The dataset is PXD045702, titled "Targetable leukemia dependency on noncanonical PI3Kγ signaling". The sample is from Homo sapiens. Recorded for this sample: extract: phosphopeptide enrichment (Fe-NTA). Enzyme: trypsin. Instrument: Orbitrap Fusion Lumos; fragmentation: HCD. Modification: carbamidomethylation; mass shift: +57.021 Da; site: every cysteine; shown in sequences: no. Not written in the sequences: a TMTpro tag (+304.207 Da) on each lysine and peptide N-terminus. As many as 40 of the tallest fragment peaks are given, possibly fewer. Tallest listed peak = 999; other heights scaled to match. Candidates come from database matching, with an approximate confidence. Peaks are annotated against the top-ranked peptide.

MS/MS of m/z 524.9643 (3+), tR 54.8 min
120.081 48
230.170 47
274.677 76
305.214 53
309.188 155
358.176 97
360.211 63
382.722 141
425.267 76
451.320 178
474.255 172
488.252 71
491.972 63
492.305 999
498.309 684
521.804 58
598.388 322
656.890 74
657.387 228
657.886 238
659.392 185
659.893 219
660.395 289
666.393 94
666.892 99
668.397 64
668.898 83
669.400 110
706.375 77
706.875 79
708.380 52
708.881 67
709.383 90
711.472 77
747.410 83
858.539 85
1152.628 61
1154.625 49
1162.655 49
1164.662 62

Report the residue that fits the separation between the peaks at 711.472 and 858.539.
Gap 147.067: phenylalanine (F), residue mass 147.068.

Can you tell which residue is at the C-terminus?
Lysine, i.e. K.

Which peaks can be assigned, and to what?
y1 +K 451.320, y2 +F 598.388, y3 +I 711.472, y4 +F 858.539, b2++ +SR 274.677, b3++ +S[Phospho] 358.176, b5++ +FI 488.252, b3-H3PO4++ 309.188, b4-H3PO4++ 382.722, parent-H3PO4+++ 492.305, F immonium 120.081, whole tag 305.214

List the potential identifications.
SRS[Phospho]FIFK (0.90) / S[Phospho]RSFIFK (0.10)

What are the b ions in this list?
b2, b3 and b5.